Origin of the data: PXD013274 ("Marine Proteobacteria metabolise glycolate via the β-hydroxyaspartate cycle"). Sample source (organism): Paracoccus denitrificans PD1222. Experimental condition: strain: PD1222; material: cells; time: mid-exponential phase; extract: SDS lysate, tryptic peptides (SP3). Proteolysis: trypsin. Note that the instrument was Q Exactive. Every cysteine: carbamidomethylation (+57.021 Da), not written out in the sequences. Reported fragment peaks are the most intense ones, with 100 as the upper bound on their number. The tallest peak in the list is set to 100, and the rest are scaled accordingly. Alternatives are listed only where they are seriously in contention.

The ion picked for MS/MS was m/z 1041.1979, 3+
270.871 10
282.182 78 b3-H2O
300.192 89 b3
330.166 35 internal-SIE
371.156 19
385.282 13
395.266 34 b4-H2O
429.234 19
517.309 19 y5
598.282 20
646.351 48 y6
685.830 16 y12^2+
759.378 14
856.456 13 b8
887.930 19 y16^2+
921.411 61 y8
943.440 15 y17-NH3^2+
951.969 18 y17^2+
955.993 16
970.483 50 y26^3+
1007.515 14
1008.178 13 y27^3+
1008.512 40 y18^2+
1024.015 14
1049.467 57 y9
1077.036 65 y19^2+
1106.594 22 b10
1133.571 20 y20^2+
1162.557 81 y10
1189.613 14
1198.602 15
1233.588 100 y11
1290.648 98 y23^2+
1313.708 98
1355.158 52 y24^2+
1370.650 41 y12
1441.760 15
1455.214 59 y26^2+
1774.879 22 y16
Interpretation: VISIEGQEIHIQGLSFHALQCDEAGTIR
Match confidence: 99%
Next best: none
Mods: only the fixed ones
Chemical formula: C135H217N39O44S
Calculated monoisotopic mass: 3120.5662 Da
Share of listed intensity explained: 81%
Bonds covered: 17 of 27
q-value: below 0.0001
Order not shown by the fragments: G6-E8, G13-F16, C21-D22, A24-R28